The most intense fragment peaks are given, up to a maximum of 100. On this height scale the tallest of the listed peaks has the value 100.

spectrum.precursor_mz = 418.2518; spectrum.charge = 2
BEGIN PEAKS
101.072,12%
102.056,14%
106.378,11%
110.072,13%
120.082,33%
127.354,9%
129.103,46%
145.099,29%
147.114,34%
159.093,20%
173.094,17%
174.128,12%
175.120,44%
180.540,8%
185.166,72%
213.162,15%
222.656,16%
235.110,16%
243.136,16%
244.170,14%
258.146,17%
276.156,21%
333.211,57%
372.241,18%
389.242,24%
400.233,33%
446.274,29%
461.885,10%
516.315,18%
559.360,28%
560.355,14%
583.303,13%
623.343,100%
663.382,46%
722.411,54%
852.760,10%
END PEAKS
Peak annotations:
102.06: immonium E
120.08: immonium F
129.10: y_1-H2O
147.11: y_1
185.17: a_2
213.16: b_2
235.11: SF internal
243.14: LE internal
258.15: y_2-H2O
276.16: y_2
389.24: y_3
560.36: b_5
623.34: y_5
722.41: y_6
Peptide: IVSFLEK
Estimated confidence: 99%
Chemical formula: C40H66N8O11
Share of listed intensity explained: 50%
Cleavages seen: 5 of 6
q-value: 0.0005
Protein match: Phosphate propanoyltransferase (DEACI_1946, A0A8S0WGY3)
Organism: Acididesulfobacillus acetoxydans

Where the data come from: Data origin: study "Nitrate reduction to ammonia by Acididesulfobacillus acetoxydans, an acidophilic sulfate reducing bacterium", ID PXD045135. Taxonomy: Acididesulfobacillus acetoxydans. The sample: strain: DSM 29876; material: cells; medium: anoxic basal medium with glycerol and yeast extract; time: mid-exponential phase; treatment: nitrate as electron acceptor (20 mM nitrate). Proteins were digested with trypsin. MS instrument: Orbitrap Exploris 480 | fragmentation: HCD.